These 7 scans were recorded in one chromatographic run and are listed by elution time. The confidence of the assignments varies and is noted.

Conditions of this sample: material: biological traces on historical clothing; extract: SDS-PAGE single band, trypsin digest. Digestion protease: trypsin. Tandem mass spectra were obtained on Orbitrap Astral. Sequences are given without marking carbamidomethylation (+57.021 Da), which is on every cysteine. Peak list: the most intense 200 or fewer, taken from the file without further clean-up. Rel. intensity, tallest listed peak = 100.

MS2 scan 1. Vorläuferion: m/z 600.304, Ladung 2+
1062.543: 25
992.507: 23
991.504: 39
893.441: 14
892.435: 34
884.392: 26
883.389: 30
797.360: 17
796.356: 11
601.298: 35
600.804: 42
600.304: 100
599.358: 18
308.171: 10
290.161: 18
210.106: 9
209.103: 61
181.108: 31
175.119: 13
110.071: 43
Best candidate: HAVSEAETTVR (highly likely, 90%)
Interpreted peaks:
- 600.30: precursor++
- 209.10: b2
- 110.07: imm(H)
- 600.80: precursor++ isotope
- 991.50: y9
- 892.44: y8
- 181.11: a2
- 1062.54: y10
- 992.51: y9 isotope
- 290.16: b3-H2O
- 893.44: y8 isotope
- 175.12: y1
- 308.17: b3
- 210.11: b2 isotope

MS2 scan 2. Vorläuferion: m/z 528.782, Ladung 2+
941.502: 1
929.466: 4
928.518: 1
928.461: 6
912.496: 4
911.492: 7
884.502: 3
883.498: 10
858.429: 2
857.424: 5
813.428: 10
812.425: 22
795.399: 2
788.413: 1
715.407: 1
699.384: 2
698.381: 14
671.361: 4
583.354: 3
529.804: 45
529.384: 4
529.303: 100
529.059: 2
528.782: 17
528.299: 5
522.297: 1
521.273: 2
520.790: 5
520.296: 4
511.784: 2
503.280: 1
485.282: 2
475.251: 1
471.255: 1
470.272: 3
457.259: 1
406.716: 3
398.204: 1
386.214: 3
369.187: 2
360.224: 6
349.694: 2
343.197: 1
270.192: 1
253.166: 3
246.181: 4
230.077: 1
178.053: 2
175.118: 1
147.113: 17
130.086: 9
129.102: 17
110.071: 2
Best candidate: KAGEWVPNR (highly likely, 90%)
Interpreted peaks:
- 528.78: precursor++
- 928.46: y8
- 857.42: y7
- 929.47: y8 isotope
- 386.21: y3
- 858.43: y7 isotope
- 485.28: y4
- 369.19: y3-NH3
- 175.12: y1

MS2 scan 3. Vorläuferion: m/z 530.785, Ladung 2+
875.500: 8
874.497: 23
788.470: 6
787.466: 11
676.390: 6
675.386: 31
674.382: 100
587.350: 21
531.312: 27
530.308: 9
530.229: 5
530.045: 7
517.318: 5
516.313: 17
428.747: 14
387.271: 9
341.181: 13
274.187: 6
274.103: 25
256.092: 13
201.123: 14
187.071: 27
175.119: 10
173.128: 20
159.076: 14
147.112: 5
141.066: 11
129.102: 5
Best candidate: ADSLSAELVR (almost certain, 99%)
Interpreted peaks:
- 674.38: y6
- 675.39: y6 isotope
- 187.07: b2
- 274.10: b3
- 874.50: y8
- 587.35: y5
- 173.13: int(SL-CO)
- 516.31: y4
- 201.12: int(SL)
- 159.08: a2
- 428.75: y8-H2O++
- 256.09: b3-H2O
- 787.47: y7
- 175.12: y1
- 387.27: y3
- 875.50: y8 isotope
- 274.19: y2
- 788.47: y7 isotope
- 676.39: y6 2nd isotope
- 517.32: y4 isotope

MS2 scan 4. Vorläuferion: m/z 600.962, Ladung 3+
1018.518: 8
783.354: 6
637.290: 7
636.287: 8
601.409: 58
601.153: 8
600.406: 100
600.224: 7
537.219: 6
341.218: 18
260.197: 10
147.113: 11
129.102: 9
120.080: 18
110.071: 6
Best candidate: FHHDVFPEQQELFK (highly likely, 90%)
Interpreted peaks:
- 120.08: imm(F)
- 147.11: y1
- 129.10: y1-H2O
- 636.29: b5
- 1018.52: y8
- 783.35: b6
- 537.22: b4
- 110.07: imm(H)

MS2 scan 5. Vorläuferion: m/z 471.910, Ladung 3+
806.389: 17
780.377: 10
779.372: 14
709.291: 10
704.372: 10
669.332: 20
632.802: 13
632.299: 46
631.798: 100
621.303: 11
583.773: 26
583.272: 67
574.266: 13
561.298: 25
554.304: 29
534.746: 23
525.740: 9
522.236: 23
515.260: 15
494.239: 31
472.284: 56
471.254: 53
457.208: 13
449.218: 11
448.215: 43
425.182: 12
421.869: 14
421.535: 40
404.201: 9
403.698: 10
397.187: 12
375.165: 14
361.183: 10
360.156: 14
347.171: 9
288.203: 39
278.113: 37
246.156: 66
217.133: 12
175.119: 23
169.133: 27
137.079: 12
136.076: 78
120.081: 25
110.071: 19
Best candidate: DGLVHISMLSDAR (almost certain, 99%)
Interpreted peaks:
- 246.16: y2
- 448.22: y4
- 561.30: y5
- 175.12: y1
- 110.07: imm(H)
- 515.26: y9++
- 779.37: y7
- 449.22: y4 isotope
- 780.38: y7 isotope
- 361.18: y3
- 704.37: b7-H2O
Likely co-fragmented peptide: GGYFPVPPFDHDHEIR (4+, m/z 471.48): b3 278.11, y2 288.20, b4 425.18, b5 522.24, y4 554.30, b6 621.30, y5 669.33, y6 806.39

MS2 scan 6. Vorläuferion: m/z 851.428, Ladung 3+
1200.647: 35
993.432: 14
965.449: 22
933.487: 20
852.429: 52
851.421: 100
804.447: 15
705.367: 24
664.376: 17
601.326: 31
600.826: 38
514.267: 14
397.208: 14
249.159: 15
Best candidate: SNHGPLVMEVNSSPGLEGIEVTTGK (about even, 60%)
Interpreted peaks:
- 851.42: precursor+++
- 600.83: y12++
- 1200.65: y12
- 601.33: y12++ isotope
- 705.37: b7
- 965.45: b9
- 933.49: y9
- 804.45: y8
- 397.21: int(PGLE)

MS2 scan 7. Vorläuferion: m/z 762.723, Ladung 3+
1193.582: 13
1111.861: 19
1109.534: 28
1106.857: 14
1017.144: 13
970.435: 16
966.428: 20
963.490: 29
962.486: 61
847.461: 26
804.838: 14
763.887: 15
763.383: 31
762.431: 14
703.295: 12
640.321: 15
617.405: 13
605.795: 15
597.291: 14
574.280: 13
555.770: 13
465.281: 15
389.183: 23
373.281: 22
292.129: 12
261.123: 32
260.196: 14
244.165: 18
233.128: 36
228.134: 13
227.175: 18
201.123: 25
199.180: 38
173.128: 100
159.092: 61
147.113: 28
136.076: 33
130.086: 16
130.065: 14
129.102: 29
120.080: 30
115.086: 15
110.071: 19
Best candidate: KAPALDSHGIGNYLCSDNLLK (highly likely, 90%)
Interpreted peaks:
- 962.49: y8
- 136.08: imm(Y)
- 129.10: y1-H2O
- 963.49: y8 isotope
- 147.11: y1
- 373.28: y3
- 110.07: imm(H)
- 244.17: y4++
- 130.09: y1-NH3
- 260.20: y2
- 228.13: int(GIG)